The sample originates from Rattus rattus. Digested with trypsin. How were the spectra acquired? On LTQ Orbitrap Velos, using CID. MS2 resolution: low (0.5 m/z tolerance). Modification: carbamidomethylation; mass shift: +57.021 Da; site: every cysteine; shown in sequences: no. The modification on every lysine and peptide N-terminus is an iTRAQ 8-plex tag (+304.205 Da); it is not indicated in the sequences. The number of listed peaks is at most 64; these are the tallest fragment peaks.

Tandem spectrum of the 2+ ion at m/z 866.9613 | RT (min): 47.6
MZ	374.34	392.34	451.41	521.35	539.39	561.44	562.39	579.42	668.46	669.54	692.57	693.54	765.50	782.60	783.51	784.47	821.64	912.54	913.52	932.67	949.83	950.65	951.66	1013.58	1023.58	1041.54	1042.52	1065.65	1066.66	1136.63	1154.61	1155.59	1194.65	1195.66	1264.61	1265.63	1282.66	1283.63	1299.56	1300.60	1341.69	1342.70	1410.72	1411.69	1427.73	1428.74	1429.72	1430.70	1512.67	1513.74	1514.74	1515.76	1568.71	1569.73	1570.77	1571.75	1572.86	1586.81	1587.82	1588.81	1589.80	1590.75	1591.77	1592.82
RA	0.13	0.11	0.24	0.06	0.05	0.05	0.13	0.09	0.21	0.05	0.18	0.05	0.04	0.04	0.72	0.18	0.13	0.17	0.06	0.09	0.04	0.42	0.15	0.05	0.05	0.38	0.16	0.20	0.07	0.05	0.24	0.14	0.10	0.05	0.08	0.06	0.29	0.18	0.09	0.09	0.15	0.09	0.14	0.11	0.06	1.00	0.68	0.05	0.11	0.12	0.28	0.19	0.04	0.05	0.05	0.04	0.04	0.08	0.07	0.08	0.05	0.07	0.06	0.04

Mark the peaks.
392.34 = b1 | 451.41 = y1 | 521.35 = b2-H2O | 539.39 = b2 | 561.44 = y2-H2O | 562.39 = y2-NH3 | 579.42 = y2 | 668.46 = b3 | 669.54 = b3 iso1 | 692.57 = y3 | 693.54 = y3 iso1 | 765.50 = b4-H2O | 783.51 = b4 | 784.47 = b4 iso1 | 821.64 = y4 | 912.54 = b5 | 913.52 = b5 iso1 | 932.67 = y5-H2O | 950.65 = y5 | 951.66 = y5 iso1 | 1013.58 = a6 | 1023.58 = b6-H2O | 1041.54 = b6 | 1042.52 = b6 iso1 | 1065.65 = y6 | 1066.66 = y6 iso1 | 1136.63 = b7-H2O | 1154.61 = b7 | 1155.59 = b7 iso1 | 1194.65 = y7 | 1195.66 = y7 iso1 | 1264.61 = b8-H2O | 1282.66 = b8 | 1283.63 = b8 iso1 | 1341.69 = y8 | 1342.70 = y8 iso1

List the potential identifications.
  SFEDEEIQK: 99%

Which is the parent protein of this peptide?
A-kinase anchor protein 8 (Akap8, Q63014, Rattus norvegicus), residues 397 to 405.

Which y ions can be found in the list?
y1, y2, y3, y4, y5, y6, y7 and y8.

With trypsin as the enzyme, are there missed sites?
None present.